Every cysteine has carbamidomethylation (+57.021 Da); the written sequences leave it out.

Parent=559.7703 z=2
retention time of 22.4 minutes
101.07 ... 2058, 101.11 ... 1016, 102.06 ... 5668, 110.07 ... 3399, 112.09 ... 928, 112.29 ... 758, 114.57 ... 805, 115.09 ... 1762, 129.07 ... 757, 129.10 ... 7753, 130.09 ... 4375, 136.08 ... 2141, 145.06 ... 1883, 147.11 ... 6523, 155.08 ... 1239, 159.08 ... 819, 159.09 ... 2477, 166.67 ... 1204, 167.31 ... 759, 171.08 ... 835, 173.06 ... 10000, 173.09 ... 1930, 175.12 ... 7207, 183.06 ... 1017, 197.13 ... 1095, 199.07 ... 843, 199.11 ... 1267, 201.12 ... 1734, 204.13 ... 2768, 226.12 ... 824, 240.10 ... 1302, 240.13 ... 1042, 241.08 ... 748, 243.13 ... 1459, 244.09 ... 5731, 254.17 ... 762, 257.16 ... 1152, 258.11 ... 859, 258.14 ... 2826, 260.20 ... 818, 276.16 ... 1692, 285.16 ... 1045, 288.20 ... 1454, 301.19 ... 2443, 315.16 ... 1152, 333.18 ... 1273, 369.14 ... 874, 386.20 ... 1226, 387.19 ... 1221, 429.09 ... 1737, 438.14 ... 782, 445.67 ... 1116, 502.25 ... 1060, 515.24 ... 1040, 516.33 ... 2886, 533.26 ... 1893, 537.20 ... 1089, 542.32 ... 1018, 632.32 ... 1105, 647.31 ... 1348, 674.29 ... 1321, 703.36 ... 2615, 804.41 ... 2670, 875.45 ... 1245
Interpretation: [Carbamyl]-EAATAVEQEK (0.99)
Chemical formula: C45H75N13O20; Share of listed intensity explained: 50%; Bond coverage: 8 of 9; Neutral mass: 1117.526 Da; Order taken from the database: E7-Q8
Annotation: y1 147.11, y2 276.16, y4 533.26, y5 632.32, y6 703.36, y7 804.41, y8 875.45, b1 173.06, b2 244.09, y1-H2O 129.10, y1-NH3 130.09, y2-H2O 258.14, y3-H2O 386.20, y3-NH3 387.19, y4-H2O 515.24, a1 145.06, int. AATA 315.16, imm. Q 101.07, imm. K 101.11, imm. E 102.06

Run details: This sample is of Homo sapiens origin. Recorded for this sample: clinical group: histologically normal; time: adult; material: adrenal gland; extract: basic reversed-phase peptide fractionation; method: basic reversed-phase fractionation, LTQ Orbitrap Velos; fraction: 04. Protein digestion was performed with trypsin. How were the ions fragmented? By HCD.